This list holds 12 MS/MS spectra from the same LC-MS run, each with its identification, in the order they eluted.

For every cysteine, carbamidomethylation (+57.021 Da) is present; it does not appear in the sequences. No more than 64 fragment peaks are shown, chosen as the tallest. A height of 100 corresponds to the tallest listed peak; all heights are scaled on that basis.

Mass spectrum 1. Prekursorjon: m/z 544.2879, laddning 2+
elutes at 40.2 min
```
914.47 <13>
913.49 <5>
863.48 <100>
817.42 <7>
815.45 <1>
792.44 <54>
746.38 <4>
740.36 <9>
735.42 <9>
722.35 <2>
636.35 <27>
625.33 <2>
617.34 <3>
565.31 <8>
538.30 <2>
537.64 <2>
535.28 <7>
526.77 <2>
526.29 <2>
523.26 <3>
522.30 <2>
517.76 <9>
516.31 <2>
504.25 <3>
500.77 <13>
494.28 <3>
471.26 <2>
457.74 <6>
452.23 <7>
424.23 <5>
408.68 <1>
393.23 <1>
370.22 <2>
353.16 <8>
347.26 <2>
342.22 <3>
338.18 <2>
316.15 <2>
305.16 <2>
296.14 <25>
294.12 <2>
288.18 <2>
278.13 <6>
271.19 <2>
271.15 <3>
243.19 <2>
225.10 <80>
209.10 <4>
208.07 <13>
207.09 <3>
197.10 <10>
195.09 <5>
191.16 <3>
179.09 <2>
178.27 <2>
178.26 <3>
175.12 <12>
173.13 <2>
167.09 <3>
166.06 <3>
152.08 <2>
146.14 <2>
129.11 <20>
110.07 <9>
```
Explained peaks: 175.12 (y1); 393.23 (y3); 494.28 (y4); 565.31 (y5); 636.35 (y6); 735.42 (y7); 792.44 (y8); 863.48 (y9); 500.77 (y10 2+); 225.10 (b2); 296.14 (b3); 353.16 (b4); 452.23 (b5); 523.26 (b6); 305.16 (y2-NH3); 207.09 (b2-H2O); 278.13 (b3-H2O); 197.10 (a2); 424.23 (a5); 535.28 (parent-H2O 2+); 209.10 (int. HA); 110.07 (imm H)
Suggested sequence: SHAGVAATAFR
Match probability: 0.99
Close rivals: none in contention
Mods: none

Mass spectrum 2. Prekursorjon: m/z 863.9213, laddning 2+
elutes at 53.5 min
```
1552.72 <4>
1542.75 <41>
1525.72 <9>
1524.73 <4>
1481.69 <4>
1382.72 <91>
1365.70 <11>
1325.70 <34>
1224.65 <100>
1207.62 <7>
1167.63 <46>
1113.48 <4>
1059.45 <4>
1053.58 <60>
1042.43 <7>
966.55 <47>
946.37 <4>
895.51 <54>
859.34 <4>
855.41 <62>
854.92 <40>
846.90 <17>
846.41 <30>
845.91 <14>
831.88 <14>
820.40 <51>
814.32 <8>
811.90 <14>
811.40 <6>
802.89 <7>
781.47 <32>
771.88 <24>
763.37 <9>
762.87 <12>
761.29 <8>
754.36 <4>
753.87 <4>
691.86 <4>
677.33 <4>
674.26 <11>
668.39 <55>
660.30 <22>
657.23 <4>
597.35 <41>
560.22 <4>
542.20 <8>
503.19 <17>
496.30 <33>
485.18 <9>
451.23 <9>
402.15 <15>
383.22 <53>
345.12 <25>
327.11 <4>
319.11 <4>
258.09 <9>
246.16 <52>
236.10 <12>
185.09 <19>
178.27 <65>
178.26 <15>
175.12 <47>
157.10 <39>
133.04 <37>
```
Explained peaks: 175.12 (y1); 246.16 (y2); 383.22 (y3); 496.30 (y4); 597.35 (y5); 668.39 (y6); 781.47 (y7); 895.51 (y8); 966.55 (y9); 1053.58 (y10); 1167.63 (y11); 1224.65 (y12); 1325.70 (y13); 1382.72 (y14); 691.86 (y14 2+); 1542.75 (y15); 771.88 (y15 2+); 820.40 (y16 2+); 185.09 (b2); 345.12 (b3); 402.15 (b4); 503.19 (b5); 560.22 (b6); 674.26 (b7); 761.29 (b8); 946.37 (b10); 1059.45 (b11); 1481.69 (b15); 1552.72 (b16); 1207.62 (y12-NH3); 1365.70 (y14-NH3); 1524.73 (y15-H2O); 1525.72 (y15-NH3); 762.87 (y15-H2O 2+); 763.37 (y15-NH3 2+); 811.40 (y16-H2O 2+); 811.90 (y16-NH3 2+); 327.11 (b3-H2O); 485.18 (b5-H2O); 542.20 (b6-H2O); 657.23 (b7-NH3); 814.32 (b9-H2O); 1042.43 (b11-NH3); 1113.48 (b12-NH3); 157.10 (a2); 854.92 (parent-H2O 2+); 855.41 (parent-NH3 2+); 258.09 (int. PC); 319.11 (int. CGT); 133.04 (imm C(cam))
Suggested sequence: SPCGTGNSANLATLHAR
Match probability: 0.99
Close rivals: none in contention
Mods: only the fixed ones

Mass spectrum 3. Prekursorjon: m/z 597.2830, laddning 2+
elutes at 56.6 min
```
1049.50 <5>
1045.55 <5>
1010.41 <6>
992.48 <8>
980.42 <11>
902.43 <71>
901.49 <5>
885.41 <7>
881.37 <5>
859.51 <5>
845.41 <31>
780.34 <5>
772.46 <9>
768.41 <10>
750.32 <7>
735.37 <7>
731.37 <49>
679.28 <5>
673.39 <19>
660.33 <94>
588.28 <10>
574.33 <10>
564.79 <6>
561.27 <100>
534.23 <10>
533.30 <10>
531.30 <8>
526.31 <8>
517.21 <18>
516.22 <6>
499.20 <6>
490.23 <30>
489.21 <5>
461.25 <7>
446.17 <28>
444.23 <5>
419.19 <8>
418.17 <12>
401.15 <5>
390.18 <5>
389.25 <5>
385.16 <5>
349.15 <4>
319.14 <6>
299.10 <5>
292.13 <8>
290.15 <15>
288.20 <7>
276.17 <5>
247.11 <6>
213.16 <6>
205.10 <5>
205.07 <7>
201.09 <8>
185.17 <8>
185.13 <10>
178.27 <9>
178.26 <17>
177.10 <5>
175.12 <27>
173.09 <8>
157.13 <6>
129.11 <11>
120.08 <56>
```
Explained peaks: 175.12 (y1); 290.15 (y2); 419.19 (y3); 490.23 (y4); 561.27 (y5); 660.33 (y6); 731.37 (y7); 845.41 (y8); 902.43 (y9); 1049.50 (y10); 292.13 (b3); 349.15 (b4); 534.23 (b6); 885.41 (y9-NH3); 446.17 (b5-NH3); 516.22 (b6-H2O); 517.21 (b6-NH3); 588.28 (parent-H2O 2+); 173.09 (int. AE-CO); 177.10 (int. GF-CO); 201.09 (int. AE); 205.10 (int. GF); 319.14 (int. FGN); 390.18 (int. FGNA); 120.08 (imm F)
Suggested sequence: SGFGNAVAAEDR
Match probability: 0.99
Close rivals: none in contention
Mods: none

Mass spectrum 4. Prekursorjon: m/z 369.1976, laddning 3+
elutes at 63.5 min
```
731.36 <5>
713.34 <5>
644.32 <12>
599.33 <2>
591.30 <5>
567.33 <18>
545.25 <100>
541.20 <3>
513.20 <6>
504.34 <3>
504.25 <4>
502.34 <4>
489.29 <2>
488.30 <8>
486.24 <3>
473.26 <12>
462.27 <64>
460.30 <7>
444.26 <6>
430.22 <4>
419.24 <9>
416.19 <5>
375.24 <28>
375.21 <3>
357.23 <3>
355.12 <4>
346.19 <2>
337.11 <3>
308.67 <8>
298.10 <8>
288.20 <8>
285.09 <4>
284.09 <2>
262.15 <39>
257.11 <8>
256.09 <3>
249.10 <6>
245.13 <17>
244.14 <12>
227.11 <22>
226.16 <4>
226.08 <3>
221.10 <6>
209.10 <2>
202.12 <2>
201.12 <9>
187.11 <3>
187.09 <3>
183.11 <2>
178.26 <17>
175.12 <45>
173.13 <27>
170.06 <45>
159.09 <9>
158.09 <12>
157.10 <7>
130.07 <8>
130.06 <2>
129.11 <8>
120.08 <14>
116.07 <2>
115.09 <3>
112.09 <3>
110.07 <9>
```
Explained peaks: 175.12 (y1); 262.15 (y2); 375.24 (y3); 462.27 (y4); 244.14 (b2); 430.22 (b3); 545.25 (b4); 644.32 (b5); 731.36 (b6); 158.09 (y1-NH3); 245.13 (y2-NH3); 357.23 (y3-H2O); 444.26 (y4-H2O); 227.11 (b2-NH3); 713.34 (b6-H2O); 173.13 (int. SI-CO); 183.11 (int. SI-H2O); 187.11 (int. VS); 201.12 (int. SI); 112.09 (imm R-NH3); 159.09 (imm W)
Suggested sequence: SRWDVSISR
Match probability: 0.99
Close rivals: none in contention
Mods: none

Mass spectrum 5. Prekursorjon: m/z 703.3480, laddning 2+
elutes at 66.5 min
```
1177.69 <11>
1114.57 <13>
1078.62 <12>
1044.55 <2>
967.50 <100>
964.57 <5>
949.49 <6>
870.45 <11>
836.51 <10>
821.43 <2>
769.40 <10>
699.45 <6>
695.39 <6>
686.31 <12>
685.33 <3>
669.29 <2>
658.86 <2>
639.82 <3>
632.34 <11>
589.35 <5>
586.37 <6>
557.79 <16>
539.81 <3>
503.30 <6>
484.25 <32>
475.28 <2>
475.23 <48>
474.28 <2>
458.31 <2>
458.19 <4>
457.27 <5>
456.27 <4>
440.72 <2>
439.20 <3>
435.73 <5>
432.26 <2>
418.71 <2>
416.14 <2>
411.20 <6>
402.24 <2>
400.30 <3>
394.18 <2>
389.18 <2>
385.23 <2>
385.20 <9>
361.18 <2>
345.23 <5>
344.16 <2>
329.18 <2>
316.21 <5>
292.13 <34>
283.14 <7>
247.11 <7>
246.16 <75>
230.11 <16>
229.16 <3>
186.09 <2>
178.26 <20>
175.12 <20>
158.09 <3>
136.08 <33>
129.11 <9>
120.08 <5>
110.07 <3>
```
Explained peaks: 175.12 (y1); 345.23 (y3); 432.26 (y4); 503.30 (y5); 632.34 (y6); 769.40 (y7); 385.20 (y7 2+); 870.45 (y8); 435.73 (y8 2+); 967.50 (y9); 484.25 (y9 2+); 1114.57 (y10); 557.79 (y10 2+); 292.13 (b3); 439.20 (b4); 158.09 (y1-NH3); 949.49 (y9-H2O); 411.20 (a4); 110.07 (imm H); 120.08 (imm F); 136.08 (imm Y)
Suggested sequence: GAYFPTHEASGLR
Match probability: 0.99
Close rivals: none in contention
Mods: none
Probable second peptide in the scan: TQVNQHLQIGIR/2 at m/z 703.90, with 230.11 (b2); 329.18 (b3); 458.31 (y4); 586.37 (y5); 699.45 (y6); 821.43 (b7); 836.51 (y7); 964.57 (y8); 1078.62 (y9); 1177.69 (y10)

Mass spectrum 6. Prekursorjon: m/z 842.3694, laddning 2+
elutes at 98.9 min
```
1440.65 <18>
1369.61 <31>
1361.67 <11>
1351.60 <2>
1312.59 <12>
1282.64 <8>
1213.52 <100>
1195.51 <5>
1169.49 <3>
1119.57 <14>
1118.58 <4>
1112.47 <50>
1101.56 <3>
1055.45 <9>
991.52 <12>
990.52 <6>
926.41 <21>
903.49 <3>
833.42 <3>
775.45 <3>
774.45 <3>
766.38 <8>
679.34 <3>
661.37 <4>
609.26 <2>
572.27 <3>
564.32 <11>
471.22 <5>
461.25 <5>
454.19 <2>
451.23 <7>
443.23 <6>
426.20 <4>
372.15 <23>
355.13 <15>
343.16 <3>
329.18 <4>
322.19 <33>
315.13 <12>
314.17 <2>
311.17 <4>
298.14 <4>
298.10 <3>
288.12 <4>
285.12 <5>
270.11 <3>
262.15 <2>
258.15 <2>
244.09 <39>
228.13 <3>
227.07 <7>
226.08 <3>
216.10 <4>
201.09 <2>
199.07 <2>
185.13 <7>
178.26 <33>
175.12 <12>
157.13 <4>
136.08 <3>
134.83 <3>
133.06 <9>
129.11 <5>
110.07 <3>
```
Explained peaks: 175.12 (y1); 322.19 (y2); 451.23 (y3); 564.32 (y4); 679.34 (y5); 766.38 (y6); 926.41 (y7); 1055.45 (y8); 1112.47 (y9); 1213.52 (y10); 1312.59 (y11); 1369.61 (y12); 1440.65 (y13); 244.09 (b2); 315.13 (b3); 372.15 (b4); 471.22 (b5); 572.27 (b6); 1195.51 (y10-H2O); 1351.60 (y12-H2O); 226.08 (b2-H2O); 227.07 (b2-NH3); 298.10 (b3-NH3); 355.13 (b4-NH3); 454.19 (b5-NH3); 216.10 (a2); 443.23 (a5); 228.13 (int. AGV); 258.15 (int. GVT); 270.11 (int. TGE-H2O); 288.12 (int. TGE); 329.18 (int. AGVT)
Suggested sequence: DQAGVTGECSDIEFR
Match probability: 0.99
Close rivals: none in contention
Mods: only the fixed ones
Probable second peptide in the scan: IAESYQSELTVAQSR/2 at m/z 841.43, with 185.13 (b2); 262.15 (y2); 314.17 (b3); 461.25 (y4); 661.37 (y6); 774.45 (y7); 903.49 (y8); 990.52 (y9); 1118.58 (y10)

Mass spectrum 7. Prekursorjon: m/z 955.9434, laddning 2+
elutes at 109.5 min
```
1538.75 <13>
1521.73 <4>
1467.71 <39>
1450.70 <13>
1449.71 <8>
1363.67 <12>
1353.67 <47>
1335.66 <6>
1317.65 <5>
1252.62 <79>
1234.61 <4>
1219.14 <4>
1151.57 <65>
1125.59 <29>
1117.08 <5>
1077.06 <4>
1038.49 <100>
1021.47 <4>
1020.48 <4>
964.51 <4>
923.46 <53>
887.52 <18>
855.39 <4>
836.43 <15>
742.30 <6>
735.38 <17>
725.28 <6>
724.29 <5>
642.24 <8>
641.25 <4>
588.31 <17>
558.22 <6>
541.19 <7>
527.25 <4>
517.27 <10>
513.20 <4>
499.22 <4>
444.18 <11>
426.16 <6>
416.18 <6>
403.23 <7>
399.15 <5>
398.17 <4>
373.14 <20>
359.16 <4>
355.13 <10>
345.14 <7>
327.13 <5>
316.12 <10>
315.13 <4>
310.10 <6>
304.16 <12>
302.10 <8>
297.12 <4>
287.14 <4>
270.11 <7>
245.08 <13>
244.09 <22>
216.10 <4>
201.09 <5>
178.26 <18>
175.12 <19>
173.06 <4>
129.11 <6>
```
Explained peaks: 175.12 (y1); 304.16 (y2); 403.23 (y3); 517.27 (y4); 588.31 (y5); 735.38 (y6); 836.43 (y7); 923.46 (y8); 1038.49 (y9); 1151.57 (y10); 1252.62 (y11); 1353.67 (y12); 1467.71 (y13); 1538.75 (y14); 244.09 (b3); 373.14 (b4); 444.18 (b5); 558.22 (b6); 287.14 (y2-NH3); 1020.48 (y9-H2O); 1021.47 (y9-NH3); 1234.61 (y11-H2O); 1335.66 (y12-H2O); 1449.71 (y13-H2O); 1450.70 (y13-NH3); 1521.73 (y14-NH3); 355.13 (b4-H2O); 426.16 (b5-H2O); 541.19 (b6-NH3); 641.25 (b7-H2O); 642.24 (b7-NH3); 742.30 (b8-H2O); 855.39 (b9-H2O); 216.10 (a3); 345.14 (a4); 416.18 (a5); 173.06 (int. GD); 201.09 (int. EA); 245.08 (int. DE); 297.12 (int. EAN-H2O); 302.10 (int. GDE); 315.13 (int. EAN); 316.12 (int. DEA)
Suggested sequence: AGDEANTTIDSTFANVER
Match probability: 0.99
Close rivals: none in contention
Mods: none

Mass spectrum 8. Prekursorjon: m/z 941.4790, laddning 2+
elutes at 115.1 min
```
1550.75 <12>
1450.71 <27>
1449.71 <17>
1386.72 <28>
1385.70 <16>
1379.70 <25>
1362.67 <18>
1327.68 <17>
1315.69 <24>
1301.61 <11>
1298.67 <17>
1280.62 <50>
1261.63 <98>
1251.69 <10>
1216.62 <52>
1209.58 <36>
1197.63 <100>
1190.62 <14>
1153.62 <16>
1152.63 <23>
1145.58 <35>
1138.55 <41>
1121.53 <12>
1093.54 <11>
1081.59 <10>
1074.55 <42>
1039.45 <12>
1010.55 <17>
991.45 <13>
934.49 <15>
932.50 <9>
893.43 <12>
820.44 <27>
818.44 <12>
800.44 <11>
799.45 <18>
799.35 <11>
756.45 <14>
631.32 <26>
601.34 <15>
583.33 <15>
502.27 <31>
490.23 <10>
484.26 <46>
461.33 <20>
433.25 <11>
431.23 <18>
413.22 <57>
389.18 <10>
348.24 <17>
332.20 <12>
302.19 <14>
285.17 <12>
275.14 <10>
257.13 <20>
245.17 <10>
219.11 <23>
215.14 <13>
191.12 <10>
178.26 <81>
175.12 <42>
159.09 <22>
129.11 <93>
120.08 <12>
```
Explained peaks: 175.12 (y1); 818.44 (y8); 1093.54 (y10); 1261.63 (y12); 631.32 (y12 2+); 1362.67 (y13); 1449.71 (y14); 1550.75 (y15); 219.11 (b2); 332.20 (b3); 433.25 (b4); 1197.63 (y12-CH4SO); 1298.67 (y13-CH4SO); 1385.70 (y14-CH4SO); 502.27 (b5-H2O); 191.12 (a2); 120.08 (imm F); 1450.71 (y14 isotope)
Suggested sequence: FAITSTPAQM(ox)EATSALAR
Match probability: 0.90
Close rivals: none in contention
Mods: oxidation on M10

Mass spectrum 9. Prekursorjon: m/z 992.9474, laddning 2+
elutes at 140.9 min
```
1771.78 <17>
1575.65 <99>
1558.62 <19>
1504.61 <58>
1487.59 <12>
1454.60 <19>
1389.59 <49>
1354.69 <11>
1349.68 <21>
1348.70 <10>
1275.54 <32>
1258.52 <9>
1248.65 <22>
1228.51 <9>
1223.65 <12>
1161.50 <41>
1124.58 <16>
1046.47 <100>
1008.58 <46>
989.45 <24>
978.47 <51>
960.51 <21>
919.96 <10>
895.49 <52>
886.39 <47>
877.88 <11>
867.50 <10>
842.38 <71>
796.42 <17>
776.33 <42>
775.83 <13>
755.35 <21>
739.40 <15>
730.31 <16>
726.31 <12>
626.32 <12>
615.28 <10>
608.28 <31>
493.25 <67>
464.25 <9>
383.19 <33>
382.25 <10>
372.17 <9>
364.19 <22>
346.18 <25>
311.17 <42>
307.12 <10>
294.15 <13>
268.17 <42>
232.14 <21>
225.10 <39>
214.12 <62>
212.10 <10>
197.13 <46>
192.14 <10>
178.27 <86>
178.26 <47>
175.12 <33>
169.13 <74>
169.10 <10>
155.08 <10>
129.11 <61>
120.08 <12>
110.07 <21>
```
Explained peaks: 175.12 (y1); 232.14 (y2); 346.18 (y3); 493.25 (y4); 608.28 (y5); 755.35 (y6); 842.38 (y7); 989.45 (y8); 1046.47 (y9); 1161.50 (y10); 1275.54 (y11); 1389.59 (y12); 1504.61 (y13); 1575.65 (y14); 1771.78 (y16); 886.39 (y16 2+); 214.12 (b2); 311.17 (b3); 1258.52 (y11-NH3); 1487.59 (y13-NH3); 1558.62 (y14-NH3); 877.88 (y16-NH3 2+); 294.15 (b3-NH3); 464.25 (b5-NH3); 169.13 (int. PV-CO); 197.13 (int. PV); 212.10 (int. NP); 268.17 (int. PVA); 383.19 (int. PVAD); 120.08 (imm F)
Suggested sequence: VNPVADNNDGFSFDFNGR
Match probability: 0.99
Close rivals: none in contention
Mods: none

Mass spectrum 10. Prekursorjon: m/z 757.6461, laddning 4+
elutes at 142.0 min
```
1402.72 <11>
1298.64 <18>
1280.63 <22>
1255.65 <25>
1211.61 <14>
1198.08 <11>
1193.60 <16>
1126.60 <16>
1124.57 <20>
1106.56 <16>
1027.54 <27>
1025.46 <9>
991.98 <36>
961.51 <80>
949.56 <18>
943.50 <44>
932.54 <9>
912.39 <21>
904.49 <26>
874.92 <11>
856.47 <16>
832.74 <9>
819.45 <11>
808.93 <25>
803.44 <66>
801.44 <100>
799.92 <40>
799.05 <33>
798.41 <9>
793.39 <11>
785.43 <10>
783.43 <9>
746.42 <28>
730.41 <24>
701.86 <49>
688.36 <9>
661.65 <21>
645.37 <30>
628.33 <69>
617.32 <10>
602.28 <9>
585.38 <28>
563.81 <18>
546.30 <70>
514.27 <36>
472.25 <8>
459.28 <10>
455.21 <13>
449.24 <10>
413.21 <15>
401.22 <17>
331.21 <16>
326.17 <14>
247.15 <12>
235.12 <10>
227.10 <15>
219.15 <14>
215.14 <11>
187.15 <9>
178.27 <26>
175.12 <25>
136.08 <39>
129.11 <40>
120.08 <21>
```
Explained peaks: 175.12 (y1); 331.21 (y3); 546.30 (y5); 645.37 (y6); 746.42 (y7); 803.44 (y8); 904.49 (y9); 961.51 (y10); 1124.57 (y11); 1211.61 (y12); 1298.64 (y13); 617.32 (b6); 730.41 (b7); 801.44 (b8); 401.22 (b8 2+); 1027.54 (b10); 514.27 (b10 2+); 1126.60 (b11); 563.81 (b11 2+); 1255.65 (b12); 628.33 (b12 2+); 1402.72 (b13); 701.86 (b13 2+); 808.93 (b15 2+); 785.43 (y8-H2O); 943.50 (y10-H2O); 472.25 (y10-H2O 2+); 1106.56 (y11-H2O); 1193.60 (y12-H2O); 1280.63 (y13-H2O); 783.43 (b8-H2O); 799.92 (b15-H2O 2+); 856.47 (b16-H2O 2+); 187.15 (int. IT-CO); 215.14 (int. IT); 227.10 (int. PE); 326.17 (int. PEV); 455.21 (int. PEVE); 602.28 (int. PEVEF); 120.08 (imm F); 136.08 (imm Y)
Suggested sequence: ALHHTGLAPEVEFITLSSYGTGTVSQGVR
Match probability: 0.99
Close rivals: none in contention
Mods: none

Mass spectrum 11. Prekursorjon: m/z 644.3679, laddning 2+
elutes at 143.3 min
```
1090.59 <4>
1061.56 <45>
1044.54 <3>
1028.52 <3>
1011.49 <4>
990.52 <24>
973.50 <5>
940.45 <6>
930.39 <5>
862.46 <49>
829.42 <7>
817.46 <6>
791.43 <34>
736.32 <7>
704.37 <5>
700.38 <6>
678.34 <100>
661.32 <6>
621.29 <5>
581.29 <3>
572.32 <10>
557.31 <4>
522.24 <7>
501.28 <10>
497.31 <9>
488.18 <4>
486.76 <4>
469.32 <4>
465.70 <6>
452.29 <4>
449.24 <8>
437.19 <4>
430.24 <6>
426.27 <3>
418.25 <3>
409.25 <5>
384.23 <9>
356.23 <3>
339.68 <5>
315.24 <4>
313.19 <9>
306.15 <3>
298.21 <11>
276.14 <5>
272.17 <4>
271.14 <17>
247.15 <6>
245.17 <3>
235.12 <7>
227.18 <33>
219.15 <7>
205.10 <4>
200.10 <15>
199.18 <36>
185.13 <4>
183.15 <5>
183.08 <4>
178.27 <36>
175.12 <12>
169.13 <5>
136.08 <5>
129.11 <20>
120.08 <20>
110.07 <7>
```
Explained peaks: 175.12 (y1); 581.29 (y4); 678.34 (y5); 339.68 (y5 2+); 791.43 (y6); 862.46 (y7); 990.52 (y8); 1061.56 (y9); 227.18 (b2); 298.21 (b3); 426.27 (b4); 497.31 (b5); 661.32 (y5-NH3); 973.50 (y8-NH3); 1044.54 (y9-NH3); 409.25 (b4-NH3); 199.18 (a2); 469.32 (a5); 185.13 (int. LA); 200.10 (int. AQ); 271.14 (int. AQA); 313.19 (int. LAQ); 384.23 (int. LAQA); 120.08 (imm F)
Suggested sequence: LLAQALPFMQR
Match probability: 0.99
Close rivals: none in contention
Mods: none

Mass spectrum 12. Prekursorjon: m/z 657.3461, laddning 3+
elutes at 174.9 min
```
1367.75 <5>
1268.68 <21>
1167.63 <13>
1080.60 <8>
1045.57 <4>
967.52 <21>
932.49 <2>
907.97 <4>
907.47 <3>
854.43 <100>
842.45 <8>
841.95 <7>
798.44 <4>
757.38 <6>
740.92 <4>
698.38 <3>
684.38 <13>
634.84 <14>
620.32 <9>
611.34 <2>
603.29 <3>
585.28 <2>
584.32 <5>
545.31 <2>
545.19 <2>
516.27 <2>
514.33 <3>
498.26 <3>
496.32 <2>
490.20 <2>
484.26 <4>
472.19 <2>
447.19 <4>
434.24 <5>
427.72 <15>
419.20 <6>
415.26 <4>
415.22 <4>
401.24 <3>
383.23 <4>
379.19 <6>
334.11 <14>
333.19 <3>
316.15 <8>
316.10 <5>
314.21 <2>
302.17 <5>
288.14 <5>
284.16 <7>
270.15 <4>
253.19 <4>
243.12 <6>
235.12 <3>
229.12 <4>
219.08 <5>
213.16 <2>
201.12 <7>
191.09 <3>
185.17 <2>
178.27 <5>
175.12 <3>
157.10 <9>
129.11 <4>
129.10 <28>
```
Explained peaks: 175.12 (y1); 333.19 (y3); 434.24 (y4); 620.32 (y5); 757.38 (y6); 379.19 (y6 2+); 854.43 (y7); 427.72 (y7 2+); 967.52 (y8); 484.26 (y8 2+); 1080.60 (y9); 1167.63 (y10); 584.32 (y10 2+); 1268.68 (y11); 634.84 (y11 2+); 1367.75 (y12); 684.38 (y12 2+); 740.92 (y13 2+); 798.44 (y14 2+); 841.95 (y15 2+); 907.47 (y16 2+); 157.10 (b2); 288.14 (b3); 490.20 (b5); 603.29 (b6); 472.19 (b5-H2O); 129.10 (a2); 185.17 (int. IV-CO); 191.09 (int. MS-CO); 201.12 (int. VT); 213.16 (int. IV); 219.08 (int. MS); 229.12 (int. DI); 235.12 (int. PH); 284.16 (int. TSL-H2O); 302.17 (int. TSL); 314.21 (int. IVT); 316.10 (int. MSD-H2O); 316.15 (int. SDI); 334.11 (int. MSD); 401.24 (int. IVTS); 415.22 (int. SDIV); 415.26 (int. TSLL); 447.19 (int. MSDI); 842.45 (y15 2+ isotope); 907.97 (y16 2+ isotope)
Suggested sequence: GVMSDIVTSLLPHWTGTR
Match probability: 0.99
Close rivals: none in contention
Mods: none

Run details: The sample comes from Rhizobium etli CFN 42. The sample: strain: CFN42; material: bacteroids from root nodules; setting: symbiosis with Phaseolus vulgaris; time: 18 days post-inoculation. The sample was digested using trypsin. MS instrument: LTQ | fragmentation: HCD.